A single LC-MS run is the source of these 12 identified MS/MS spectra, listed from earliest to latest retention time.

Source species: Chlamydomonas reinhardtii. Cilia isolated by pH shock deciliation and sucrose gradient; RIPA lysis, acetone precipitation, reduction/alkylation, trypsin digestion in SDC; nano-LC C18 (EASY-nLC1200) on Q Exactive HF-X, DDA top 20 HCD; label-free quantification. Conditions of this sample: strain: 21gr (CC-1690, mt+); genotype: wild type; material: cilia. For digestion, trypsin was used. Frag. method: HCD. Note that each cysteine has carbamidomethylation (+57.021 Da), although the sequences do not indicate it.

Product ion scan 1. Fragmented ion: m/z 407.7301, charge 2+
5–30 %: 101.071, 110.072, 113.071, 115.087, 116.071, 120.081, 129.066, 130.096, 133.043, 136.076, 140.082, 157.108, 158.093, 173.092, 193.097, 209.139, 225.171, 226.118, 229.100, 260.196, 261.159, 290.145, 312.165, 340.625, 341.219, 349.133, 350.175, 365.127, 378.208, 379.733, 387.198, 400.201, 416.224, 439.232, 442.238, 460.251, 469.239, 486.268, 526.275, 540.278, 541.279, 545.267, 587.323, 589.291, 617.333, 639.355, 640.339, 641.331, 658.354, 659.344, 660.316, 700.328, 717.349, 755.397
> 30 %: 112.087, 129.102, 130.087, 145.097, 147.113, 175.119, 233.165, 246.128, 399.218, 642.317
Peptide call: RLESPGR, very high
Mods: none | Elemental formula: C33H59N13O11 | Species: Chlamydomonas reinhardtii | Precursor neutral mass: 813.446 Da
Matched peaks: imm. R-NH3 = 112.087, y1-H2O = 157.108, y1-NH3 = 158.093, y1 = 175.119, y3-NH3 = 312.165, parent-NH3++ = 399.218, y4 = 416.224, b4-NH3 = 469.239, b4 = 486.268, y5 = 545.267, b6 = 640.339, y6-NH3 = 641.331, y6 = 658.354

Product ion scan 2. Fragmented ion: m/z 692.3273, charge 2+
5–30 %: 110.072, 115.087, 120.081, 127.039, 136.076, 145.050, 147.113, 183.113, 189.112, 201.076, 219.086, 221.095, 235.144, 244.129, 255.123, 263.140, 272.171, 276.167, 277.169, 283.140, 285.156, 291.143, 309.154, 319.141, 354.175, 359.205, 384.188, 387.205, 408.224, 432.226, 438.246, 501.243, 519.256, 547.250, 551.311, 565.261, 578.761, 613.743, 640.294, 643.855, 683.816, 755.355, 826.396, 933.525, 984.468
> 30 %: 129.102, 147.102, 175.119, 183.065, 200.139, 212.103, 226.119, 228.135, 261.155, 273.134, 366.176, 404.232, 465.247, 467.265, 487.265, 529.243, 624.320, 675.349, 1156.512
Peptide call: NLGDGTAMHGASPR, very high
Mods: none | Elemental formula: C55H90N20O20S | Species: Chlamydomonas reinhardtii | Precursor neutral mass: 1382.640 Da
Matched peaks: imm. H = 110.072, y1 = 175.119, a2 = 200.139, b2 = 228.135, y2 = 272.171, b3 = 285.156, y3 = 359.205, y5 = 487.265, y12++ = 578.761, y6 = 624.320, parent-NH3++ = 683.816, y7 = 755.355, y8 = 826.396, y10 = 984.468, y12 = 1156.512

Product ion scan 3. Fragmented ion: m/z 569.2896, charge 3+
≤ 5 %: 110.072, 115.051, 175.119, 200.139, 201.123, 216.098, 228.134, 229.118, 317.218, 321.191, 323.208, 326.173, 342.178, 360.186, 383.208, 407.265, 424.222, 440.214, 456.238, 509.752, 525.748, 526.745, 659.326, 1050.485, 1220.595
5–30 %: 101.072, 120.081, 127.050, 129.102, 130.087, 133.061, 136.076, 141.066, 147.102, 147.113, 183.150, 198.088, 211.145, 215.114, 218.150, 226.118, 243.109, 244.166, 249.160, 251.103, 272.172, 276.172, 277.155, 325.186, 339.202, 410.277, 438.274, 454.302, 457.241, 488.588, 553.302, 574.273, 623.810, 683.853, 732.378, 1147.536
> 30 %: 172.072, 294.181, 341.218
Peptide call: GGGAPPERPPTNEEVAK, high
Mods: none | Elemental formula: C72H116N22O26 | Species: Chlamydomonas reinhardtii | Precursor neutral mass: 1704.847 Da
Matched peaks: b2 = 115.051, y1-H2O = 129.102, y1-NH3 = 130.087, y1 = 147.113, b3 = 172.072, y2-H2O = 200.139, y2-NH3 = 201.123, a4 = 215.114, y2 = 218.150, int GAP = 226.118, b4 = 243.109, y3 = 317.218, y12++ = 683.853, y13++ = 732.378

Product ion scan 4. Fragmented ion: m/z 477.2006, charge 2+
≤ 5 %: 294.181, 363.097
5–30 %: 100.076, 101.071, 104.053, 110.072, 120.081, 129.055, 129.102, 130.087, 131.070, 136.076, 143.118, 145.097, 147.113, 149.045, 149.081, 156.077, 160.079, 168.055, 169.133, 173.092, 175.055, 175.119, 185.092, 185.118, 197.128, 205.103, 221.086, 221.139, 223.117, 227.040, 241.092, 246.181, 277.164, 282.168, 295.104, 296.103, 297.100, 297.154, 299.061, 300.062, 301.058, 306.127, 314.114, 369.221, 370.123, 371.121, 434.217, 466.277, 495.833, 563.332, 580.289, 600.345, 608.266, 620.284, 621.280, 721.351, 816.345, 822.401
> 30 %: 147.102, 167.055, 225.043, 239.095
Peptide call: M(ox)WGEVCR, high
Mods: oxidation on M1 | Elemental formula: C39H60N12O12S2 | Precursor neutral mass: 952.387 Da
Matched peaks: imm. M = 104.053, y1 = 175.119, a2 = 306.127, y3 = 434.217, y5 = 620.284

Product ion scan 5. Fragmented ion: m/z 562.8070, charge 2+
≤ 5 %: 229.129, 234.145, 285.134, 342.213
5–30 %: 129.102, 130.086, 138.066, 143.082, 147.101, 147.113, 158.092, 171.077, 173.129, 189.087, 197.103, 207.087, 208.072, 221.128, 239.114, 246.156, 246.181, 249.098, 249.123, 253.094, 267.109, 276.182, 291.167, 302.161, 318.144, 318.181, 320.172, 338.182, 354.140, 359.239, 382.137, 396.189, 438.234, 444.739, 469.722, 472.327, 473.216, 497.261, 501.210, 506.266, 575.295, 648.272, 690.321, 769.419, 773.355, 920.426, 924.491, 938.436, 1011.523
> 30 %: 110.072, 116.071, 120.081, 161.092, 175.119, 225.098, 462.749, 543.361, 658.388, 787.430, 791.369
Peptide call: LSHEDAILAR, very high
Mods: none | Elemental formula: C48H81N15O16 | Species: Chlamydomonas reinhardtii | Precursor neutral mass: 1123.599 Da
Matched peaks: imm. H = 110.072, y1-NH3 = 158.092, a2 = 173.129, y1 = 175.119, int SH-CO = 197.103, int SH-H2O = 207.087, int SH = 225.098, y2-NH3 = 229.129, int HE-CO = 239.114, y2 = 246.156, int HE-H2O = 249.098, int HE = 267.109, b6-H2O++ = 318.144, b3-H2O = 320.172, b3 = 338.182, y3-NH3 = 342.213, int SHE = 354.140, y3 = 359.239, int HED = 382.137, y8++ = 462.749, y4 = 472.327, y9-H2O++ = 497.261, y9++ = 506.266, y5 = 543.361, y6 = 658.388, y7-H2O = 769.419, y7 = 787.430, y8 = 924.491, y9 = 1011.523
Probably mixed in: STFTDHFGSK (2+, m/z 563.76): y1 = 147.113, b2 = 189.087, y2 = 234.145, y3 = 291.167, y4 = 438.234, y5 = 575.295, y6 = 690.321, y7 = 791.369, y8 = 938.436

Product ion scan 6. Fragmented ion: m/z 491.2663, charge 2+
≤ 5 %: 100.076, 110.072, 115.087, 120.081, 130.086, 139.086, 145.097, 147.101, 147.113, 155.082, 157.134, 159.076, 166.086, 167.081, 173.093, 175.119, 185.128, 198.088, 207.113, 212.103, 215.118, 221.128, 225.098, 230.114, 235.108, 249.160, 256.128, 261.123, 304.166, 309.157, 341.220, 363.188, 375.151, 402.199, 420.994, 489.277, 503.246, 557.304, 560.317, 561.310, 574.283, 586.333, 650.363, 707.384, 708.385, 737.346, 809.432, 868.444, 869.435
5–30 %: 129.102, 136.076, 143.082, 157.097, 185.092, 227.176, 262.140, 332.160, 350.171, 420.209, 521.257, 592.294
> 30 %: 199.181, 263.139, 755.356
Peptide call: LLYATGTDK, very high
Mods: none | Elemental formula: C44H72N10O15 | Species: Chlamydomonas reinhardtii | Precursor neutral mass: 980.518 Da
Matched peaks: y1-H2O = 129.102, y1-NH3 = 130.086, imm. Y = 136.076, int AT-CO = 145.097, y1 = 147.113, int AT-H2O = 155.082, int TG = 159.076, int AT = 173.093, a2 = 199.181, int YA-CO = 207.113, int ATG-H2O = 212.103, b2 = 227.176, int ATG = 230.114, int YA = 235.108, y2 = 262.140, y3 = 363.188, int TGTD = 375.151, y4-H2O = 402.199, y4 = 420.209, y5-H2O = 503.246, y5 = 521.257, y6-H2O = 574.283, y6 = 592.294, y7-H2O = 737.346, y7 = 755.356, y8 = 868.444

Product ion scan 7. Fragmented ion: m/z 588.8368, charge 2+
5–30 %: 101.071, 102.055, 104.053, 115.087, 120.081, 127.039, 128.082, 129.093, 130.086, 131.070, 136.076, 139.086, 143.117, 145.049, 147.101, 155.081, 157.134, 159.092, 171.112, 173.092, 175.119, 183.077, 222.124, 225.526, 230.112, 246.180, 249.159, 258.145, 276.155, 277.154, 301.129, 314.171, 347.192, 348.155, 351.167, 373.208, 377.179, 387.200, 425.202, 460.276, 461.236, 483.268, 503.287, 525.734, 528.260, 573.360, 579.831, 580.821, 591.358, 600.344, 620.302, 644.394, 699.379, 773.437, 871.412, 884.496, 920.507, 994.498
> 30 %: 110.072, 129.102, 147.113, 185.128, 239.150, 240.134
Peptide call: QKFEALLAEK, very high
Mods: none | Elemental formula: C54H89N13O16 | Species: Chlamydomonas reinhardtii | Precursor neutral mass: 1175.659 Da
Matched peaks: a1 = 101.071, imm. E = 102.055, imm. F = 120.081, y1-H2O = 129.102, y1-NH3 = 130.086, y1 = 147.113, b2-H2O = 239.150, b2-NH3 = 240.134, y2-H2O = 258.145, y2 = 276.155, int EAL = 314.171, y3 = 347.192, int FEA = 348.155, b3-NH3 = 387.200, y4 = 460.276, int FEAL = 461.236, y5 = 573.360, parent-H2O++ = 579.831, y6 = 644.394, b6-H2O = 699.379, y7 = 773.437, y8 = 920.507

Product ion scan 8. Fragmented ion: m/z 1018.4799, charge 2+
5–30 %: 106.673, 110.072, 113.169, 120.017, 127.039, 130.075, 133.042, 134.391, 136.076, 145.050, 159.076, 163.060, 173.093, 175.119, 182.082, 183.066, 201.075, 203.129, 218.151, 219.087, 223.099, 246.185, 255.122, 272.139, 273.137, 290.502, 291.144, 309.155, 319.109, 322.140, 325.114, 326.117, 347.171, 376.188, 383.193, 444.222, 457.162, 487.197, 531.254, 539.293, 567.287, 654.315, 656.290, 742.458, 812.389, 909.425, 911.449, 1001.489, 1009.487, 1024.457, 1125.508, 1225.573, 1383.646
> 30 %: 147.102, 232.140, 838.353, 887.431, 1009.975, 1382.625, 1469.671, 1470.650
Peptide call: ATLSGHSSAVTSVCFSPDGR, very high
Mods: only the fixed ones | Elemental formula: C84H134N26O31S | Species: Chlamydomonas reinhardtii | Precursor neutral mass: 2034.945 Da
Matched peaks: imm. H = 110.072, imm. C(cam) = 133.042, b2 = 173.093, y1 = 175.119, y2 = 232.140, y3 = 347.171, y4 = 444.222, y5 = 531.254, a6 = 539.293, b6 = 567.287, b7 = 654.315, b9 = 812.389, y7 = 838.353, b10 = 911.449, parent-H2O++ = 1009.487, parent-NH3++ = 1009.975, y9 = 1024.457, y10 = 1125.508, y13 = 1382.625, y14 = 1469.671

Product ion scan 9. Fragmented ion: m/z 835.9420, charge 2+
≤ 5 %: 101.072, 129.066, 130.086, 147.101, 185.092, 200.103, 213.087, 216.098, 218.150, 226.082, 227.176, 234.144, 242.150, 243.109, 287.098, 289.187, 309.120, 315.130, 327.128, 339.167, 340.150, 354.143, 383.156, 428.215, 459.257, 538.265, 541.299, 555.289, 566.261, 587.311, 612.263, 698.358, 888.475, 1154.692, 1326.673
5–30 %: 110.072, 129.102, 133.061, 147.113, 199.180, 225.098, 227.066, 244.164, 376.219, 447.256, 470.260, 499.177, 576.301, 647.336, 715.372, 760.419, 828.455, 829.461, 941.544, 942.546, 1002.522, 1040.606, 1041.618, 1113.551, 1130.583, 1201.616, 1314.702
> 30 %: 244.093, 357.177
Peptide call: DQLLAQNQLAEASAAK, very high
Mods: none | Elemental formula: C70H119N21O26 | Species: Chlamydomonas reinhardtii | Precursor neutral mass: 1669.869 Da
Matched peaks: imm. Q = 101.072, y1-H2O = 129.102, y1-NH3 = 130.086, y1 = 147.113, int LL-CO = 199.180, int AQ = 200.103, a2 = 216.098, y2 = 218.150, b2-H2O = 226.082, b2-NH3 = 227.066, int LL = 227.176, int QL = 242.150, int QN = 243.109, b2 = 244.093, y3 = 289.187, b3-H2O = 339.167, b3-NH3 = 340.150, b3 = 357.177, y4 = 376.219, y5 = 447.256, b4 = 470.260, b5 = 541.299, y6 = 576.301, y7 = 647.336, y8 = 760.419, y9 = 888.475, y10 = 1002.522, y11-NH3 = 1113.551, y11 = 1130.583, y12 = 1201.616, y13 = 1314.702

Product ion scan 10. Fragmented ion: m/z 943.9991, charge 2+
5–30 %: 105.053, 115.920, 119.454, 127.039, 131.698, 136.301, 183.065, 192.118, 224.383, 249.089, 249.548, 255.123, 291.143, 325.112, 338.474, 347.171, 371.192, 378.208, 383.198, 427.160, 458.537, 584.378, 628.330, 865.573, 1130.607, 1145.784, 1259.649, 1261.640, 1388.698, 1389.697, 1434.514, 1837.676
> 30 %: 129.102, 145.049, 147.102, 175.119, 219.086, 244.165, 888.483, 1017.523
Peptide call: LGAEKEELEGAVSLASQR, high
Mods: none | Elemental formula: C79H135N23O30 | Species: Chlamydomonas reinhardtii | Precursor neutral mass: 1885.984 Da
Matched peaks: y1 = 175.119, b4 = 371.192, b6 = 628.330, y9 = 888.483, y10 = 1017.523, y11 = 1130.607, y12 = 1259.649, y13 = 1388.698, y13 13C = 1389.697

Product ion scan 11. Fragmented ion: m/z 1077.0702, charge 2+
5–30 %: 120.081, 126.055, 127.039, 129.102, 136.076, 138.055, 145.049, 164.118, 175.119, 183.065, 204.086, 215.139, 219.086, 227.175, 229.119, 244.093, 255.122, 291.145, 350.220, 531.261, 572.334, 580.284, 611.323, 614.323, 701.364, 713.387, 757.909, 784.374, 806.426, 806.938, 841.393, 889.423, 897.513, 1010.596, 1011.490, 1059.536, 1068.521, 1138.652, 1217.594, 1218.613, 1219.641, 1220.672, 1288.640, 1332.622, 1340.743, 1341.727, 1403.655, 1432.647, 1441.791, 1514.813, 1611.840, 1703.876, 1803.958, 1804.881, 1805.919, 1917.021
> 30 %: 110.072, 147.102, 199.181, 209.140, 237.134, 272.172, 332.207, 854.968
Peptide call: HVITCTTTTQLALVAAAEPR, very high
Mods: only the fixed ones | Elemental formula: C92H157N27O30S | Species: Chlamydomonas reinhardtii | Precursor neutral mass: 2152.126 Da
Matched peaks: imm. H = 110.072, y1 = 175.119, a2 = 209.140, b2 = 237.134, y2 = 272.172, b3-H2O = 332.207, b3 = 350.220, y6 = 614.323, y7 = 713.387, y9 = 897.513, y10 = 1010.596, y11 = 1138.652, y13 = 1340.743, y14 = 1441.791, y17 = 1803.958, y18 = 1917.021

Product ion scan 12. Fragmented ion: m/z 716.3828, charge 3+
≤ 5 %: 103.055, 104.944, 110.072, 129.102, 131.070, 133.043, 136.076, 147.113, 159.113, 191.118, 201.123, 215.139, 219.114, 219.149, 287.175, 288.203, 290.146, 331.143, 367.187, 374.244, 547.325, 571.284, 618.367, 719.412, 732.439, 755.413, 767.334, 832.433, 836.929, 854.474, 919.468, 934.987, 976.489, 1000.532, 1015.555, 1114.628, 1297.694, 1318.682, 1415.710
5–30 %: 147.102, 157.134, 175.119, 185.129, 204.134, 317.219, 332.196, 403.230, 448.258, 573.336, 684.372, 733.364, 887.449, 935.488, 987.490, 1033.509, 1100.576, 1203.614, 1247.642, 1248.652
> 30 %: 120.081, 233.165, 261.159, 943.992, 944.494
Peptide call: FLLTTRPDAVGGSVCGLLDR, very high
Mods: only the fixed ones | Elemental formula: C93H155N27O29S | Species: Chlamydomonas reinhardtii | Precursor neutral mass: 2146.127 Da
Matched peaks: imm. F = 120.081, imm. C(cam) = 133.043, y1 = 175.119, int LT = 215.139, a2 = 233.165, b2 = 261.159, y2 = 290.146, int CGL = 331.143, y6++ = 367.187, b3 = 374.244, y3 = 403.230, y5 = 573.336, b6 = 732.439, y6 = 733.364, y7 = 832.433, y16++ = 836.929, y17++ = 887.449, y8 = 919.468, y18-H2O++ = 934.987, y18-H2O++ 13C = 935.488, y18++ = 943.992, y18++ 13C = 944.494, y9 = 976.489, y19++ = 1000.532, b9 = 1015.555, y10 = 1033.509, b10 = 1114.628, y12 = 1203.614, b13-H2O = 1297.694